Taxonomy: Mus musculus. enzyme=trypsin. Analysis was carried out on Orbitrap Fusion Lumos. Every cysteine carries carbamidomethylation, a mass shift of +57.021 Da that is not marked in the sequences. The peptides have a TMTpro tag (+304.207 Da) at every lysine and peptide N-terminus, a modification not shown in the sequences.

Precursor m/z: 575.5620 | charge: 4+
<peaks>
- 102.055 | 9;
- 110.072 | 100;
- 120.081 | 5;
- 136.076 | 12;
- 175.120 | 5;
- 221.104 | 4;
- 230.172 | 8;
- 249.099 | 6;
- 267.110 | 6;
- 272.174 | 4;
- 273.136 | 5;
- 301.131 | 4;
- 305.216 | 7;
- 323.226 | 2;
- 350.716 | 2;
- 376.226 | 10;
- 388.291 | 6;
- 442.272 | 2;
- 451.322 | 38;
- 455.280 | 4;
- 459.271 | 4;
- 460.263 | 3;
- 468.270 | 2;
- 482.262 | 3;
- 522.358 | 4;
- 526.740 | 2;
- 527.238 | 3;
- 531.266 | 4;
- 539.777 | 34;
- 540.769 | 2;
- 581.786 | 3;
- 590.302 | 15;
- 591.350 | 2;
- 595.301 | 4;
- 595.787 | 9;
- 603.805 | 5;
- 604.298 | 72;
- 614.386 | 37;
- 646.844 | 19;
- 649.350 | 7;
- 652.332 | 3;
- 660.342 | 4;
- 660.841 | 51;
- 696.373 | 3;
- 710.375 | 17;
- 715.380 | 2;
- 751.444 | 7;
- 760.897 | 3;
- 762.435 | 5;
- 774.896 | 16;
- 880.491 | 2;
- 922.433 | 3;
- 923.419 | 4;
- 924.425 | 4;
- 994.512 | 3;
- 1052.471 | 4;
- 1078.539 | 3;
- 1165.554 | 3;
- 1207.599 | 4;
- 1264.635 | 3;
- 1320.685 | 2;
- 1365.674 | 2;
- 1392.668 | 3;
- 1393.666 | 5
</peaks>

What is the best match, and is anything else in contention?
#1 RFHSMDELVEHYK (confidence 99%)

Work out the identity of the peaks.
E immonium 102.055
H immonium 110.072
F immonium 120.081
Y immonium 136.076
int(EH-H2O) 249.099
int(EH) 267.110
int(HY-CO) 273.136
int(HY) 301.131
cleaved tag 305.216
y3^2 376.226
y1 451.322
b5^2 482.262
b6-NH3^2 531.266
b6^2 539.777
b7-NH3^2 595.787
b7^2 604.298
y2 614.386
b8-NH3^2 652.332
y8-NH3^2 660.342
b8^2 660.841
b9^2 710.375
y3 751.444
b10^2 774.896
y4 880.491
b6 1078.539
b7 1207.599
b8 1320.685

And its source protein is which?
Cytoplasmic protein NCK2 (Nck2, O55033), residues 348 to 360.